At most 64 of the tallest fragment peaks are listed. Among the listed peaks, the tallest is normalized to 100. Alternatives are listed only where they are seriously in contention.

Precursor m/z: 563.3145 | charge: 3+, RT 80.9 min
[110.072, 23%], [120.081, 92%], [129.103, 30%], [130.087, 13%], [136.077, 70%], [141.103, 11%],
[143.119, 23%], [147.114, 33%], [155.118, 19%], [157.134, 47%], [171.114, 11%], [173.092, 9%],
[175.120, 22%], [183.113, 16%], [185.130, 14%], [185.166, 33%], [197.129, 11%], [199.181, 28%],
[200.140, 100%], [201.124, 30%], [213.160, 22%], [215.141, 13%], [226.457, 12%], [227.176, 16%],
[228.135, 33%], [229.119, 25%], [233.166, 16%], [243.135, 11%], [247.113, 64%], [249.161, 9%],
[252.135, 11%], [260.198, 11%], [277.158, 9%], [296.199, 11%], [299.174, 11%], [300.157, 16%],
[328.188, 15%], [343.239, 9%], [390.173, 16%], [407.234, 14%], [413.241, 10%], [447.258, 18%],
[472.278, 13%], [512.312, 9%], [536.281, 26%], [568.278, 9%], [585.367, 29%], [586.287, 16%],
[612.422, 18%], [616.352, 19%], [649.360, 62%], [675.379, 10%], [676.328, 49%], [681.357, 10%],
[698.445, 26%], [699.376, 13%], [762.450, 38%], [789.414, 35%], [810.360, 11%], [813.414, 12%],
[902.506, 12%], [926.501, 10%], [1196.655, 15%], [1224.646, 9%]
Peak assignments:
  147.114 y1 +K
  260.198 y2 +L
  407.234 y3 +M(ox)
  536.281 y4 +E
  649.360 y5 +L
  762.450 y6 +L
  228.135 b2 +NI
  299.174 b3 +A
  586.287 b6 +ETG
  699.376 b7 +L
  813.414 b8 +N
  926.501 b9 +L
  129.103 y1-H2O
  130.087 y1-NH3
  472.278 y4-CH4SO
  585.367 y5-CH4SO
  698.445 y6-CH4SO
  568.278 b6-H2O
  681.357 b7-H2O
  200.140 a2
  390.173 LEM(ox) internal
Putative peptide: NIAETGLNLLLEM(ox)LK - very strong
PTMs: oxidation on M13
Formula: C74H130N18O24S
Calculated monoisotopic mass: 1686.9226 Da
Precursor error: -0.6 ppm
Explained intensity: 36%
Bonds covered: 11 of 14
Observed mass: 1686.922 Da

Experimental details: The digesting enzyme was trypsin. For these spectra the fragmentation method was HCD.